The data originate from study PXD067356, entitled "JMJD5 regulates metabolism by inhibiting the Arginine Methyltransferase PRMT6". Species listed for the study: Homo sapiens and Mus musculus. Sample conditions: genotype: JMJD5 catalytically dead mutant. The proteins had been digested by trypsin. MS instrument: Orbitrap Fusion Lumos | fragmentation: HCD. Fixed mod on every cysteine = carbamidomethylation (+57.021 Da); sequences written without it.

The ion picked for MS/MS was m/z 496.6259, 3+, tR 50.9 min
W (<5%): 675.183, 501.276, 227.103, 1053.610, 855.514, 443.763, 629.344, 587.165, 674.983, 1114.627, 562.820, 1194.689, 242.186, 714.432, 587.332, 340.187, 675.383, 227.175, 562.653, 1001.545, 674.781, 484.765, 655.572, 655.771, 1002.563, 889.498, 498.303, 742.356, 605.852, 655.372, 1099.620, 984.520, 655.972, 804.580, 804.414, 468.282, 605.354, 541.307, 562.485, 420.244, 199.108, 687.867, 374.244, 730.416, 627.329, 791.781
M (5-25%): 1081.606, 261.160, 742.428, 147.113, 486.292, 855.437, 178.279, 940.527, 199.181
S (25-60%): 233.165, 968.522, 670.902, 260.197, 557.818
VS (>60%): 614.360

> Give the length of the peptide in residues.
It contains 12 residues.

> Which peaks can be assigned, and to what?
147.113: y1+; 260.197: y2+; 486.292: y4+; 730.416: y6+; 443.763: y7++; 1001.545: y8+; 501.276: y8++; 1114.627: y9+; 557.818: y9++; 614.360: y10++; 670.902: y11++; 261.160: b2+; 374.244: b3+; 889.498: b7+; 242.186: y2-H2O+; 468.282: y4-H2O+; 984.520: y8-NH3+; 605.354: y10-H2O++; 605.852: y10-NH3++; 233.165: a2+; 199.108: PE-CO internal; 199.181: LI-CO internal; 227.103: PE internal; 227.175: LI internal; 340.187: LPE internal; 498.303: ILDR internal

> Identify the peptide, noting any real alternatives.
FLILDRMLPELK (prob. 99%)

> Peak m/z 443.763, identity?
The peak at m/z 443.763 is y7++: the last 7 residues (RMLPELK), charge 2+.

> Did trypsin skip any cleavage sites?
1, after R6.